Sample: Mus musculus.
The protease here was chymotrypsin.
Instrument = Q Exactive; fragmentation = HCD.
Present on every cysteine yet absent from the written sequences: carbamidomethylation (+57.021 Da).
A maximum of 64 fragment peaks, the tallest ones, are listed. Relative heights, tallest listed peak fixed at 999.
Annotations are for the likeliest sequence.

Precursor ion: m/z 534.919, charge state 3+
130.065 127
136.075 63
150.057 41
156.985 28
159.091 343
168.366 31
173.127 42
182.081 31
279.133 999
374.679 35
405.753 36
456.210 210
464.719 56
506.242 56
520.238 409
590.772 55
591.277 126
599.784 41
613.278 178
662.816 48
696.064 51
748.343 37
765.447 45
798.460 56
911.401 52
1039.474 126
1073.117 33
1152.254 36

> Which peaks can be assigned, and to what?
136.075 [imm. Y], 159.091 [imm. W], 182.081 [y1], 279.133 [y2], 374.679 [b7 2+], 456.210 [b8 2+], 520.238 [b9 2+], 613.278 [b10 2+], 662.816 [b11 2+], 748.343 [b7], 911.401 [b8], 1039.474 [b9]

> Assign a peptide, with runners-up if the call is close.
AHRDGPNYQWVPY
Conf.: firm, 99%
Close rivals: none in contention

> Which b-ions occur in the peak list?
b7, b8, b9, b10 and b11.

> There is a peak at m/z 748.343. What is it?
The ion observed at m/z 748.343 is b7. It represents the first 7 residues (AHRDGPN), charge 1+.

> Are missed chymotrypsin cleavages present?
Total missed: 2 (after Y8 and W10).